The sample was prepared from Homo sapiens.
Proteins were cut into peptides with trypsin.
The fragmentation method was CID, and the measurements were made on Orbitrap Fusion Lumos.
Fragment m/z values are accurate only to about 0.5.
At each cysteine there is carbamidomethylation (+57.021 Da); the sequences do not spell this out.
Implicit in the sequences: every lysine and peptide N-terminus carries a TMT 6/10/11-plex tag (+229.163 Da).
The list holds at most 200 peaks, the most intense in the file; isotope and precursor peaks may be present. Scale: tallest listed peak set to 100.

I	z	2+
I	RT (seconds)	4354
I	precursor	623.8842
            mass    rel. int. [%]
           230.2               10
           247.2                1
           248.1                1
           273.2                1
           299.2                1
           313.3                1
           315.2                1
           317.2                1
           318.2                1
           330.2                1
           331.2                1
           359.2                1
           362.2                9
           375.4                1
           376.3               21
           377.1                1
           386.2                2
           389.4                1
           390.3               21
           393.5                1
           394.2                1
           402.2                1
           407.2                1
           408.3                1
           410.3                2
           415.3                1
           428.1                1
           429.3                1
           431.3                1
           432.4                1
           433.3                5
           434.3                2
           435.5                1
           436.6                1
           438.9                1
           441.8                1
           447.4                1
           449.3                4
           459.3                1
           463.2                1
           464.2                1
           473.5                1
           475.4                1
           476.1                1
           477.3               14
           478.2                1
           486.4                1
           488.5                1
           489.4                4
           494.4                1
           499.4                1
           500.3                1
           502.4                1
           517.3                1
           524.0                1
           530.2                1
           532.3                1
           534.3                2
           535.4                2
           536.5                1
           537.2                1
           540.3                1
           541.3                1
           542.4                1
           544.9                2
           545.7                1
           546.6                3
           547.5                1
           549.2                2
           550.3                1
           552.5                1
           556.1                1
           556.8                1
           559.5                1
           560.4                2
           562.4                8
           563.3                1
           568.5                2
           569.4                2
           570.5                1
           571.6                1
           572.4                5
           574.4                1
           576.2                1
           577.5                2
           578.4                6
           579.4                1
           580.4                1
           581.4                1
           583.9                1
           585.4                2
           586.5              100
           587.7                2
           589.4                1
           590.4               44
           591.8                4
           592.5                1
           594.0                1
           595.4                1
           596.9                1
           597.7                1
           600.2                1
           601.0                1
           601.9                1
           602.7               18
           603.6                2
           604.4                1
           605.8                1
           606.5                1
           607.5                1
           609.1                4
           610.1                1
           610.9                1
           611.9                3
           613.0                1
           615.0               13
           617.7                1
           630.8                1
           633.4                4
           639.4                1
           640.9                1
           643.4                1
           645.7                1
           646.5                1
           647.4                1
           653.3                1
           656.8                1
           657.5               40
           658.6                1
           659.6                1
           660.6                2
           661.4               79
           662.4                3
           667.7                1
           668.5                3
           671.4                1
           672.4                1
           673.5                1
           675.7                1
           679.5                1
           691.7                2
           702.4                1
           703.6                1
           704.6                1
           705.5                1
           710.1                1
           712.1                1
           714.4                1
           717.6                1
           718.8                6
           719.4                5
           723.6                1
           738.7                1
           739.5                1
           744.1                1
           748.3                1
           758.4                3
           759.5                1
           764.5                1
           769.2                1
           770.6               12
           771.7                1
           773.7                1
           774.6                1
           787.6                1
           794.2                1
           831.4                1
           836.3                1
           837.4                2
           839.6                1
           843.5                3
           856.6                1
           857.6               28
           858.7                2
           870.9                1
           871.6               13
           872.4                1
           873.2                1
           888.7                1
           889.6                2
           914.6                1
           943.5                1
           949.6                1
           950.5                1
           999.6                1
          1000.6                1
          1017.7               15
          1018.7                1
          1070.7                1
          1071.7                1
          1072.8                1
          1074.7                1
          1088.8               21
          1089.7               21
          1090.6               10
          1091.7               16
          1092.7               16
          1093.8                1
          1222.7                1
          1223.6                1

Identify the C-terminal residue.
Lysine, written K.

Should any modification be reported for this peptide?
No, there is none to report.

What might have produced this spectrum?
CSLAPLK
Confidence: 99%

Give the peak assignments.
y1 at 376.3; y2 at 489.4; y3 at 586.5; y4 at 657.5; y5 at 770.6; y6 at 857.6; b1 at 390.3; b2 at 477.3; b3 at 590.4; b4 at 661.4; b5 at 758.4; b6 at 871.6; b3-18 at 572.4; a1 at 362.2; a2 at 449.3; a3 at 562.4; a4 at 633.4; a6 at 843.5; precursor-18^2 at 615.0; b2 M+1 at 478.2; y4 M+1 at 658.6; b4 M+1 at 662.4; b5 M+1 at 759.5; y5 M+1 at 771.7; y6 M+1 at 858.7; b6 M+1 at 872.4

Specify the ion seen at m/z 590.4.
At m/z 590.4: b3, corresponding to the first 3 residues (CSL), charge 1+.

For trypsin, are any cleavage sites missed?
Missed cleavages: none.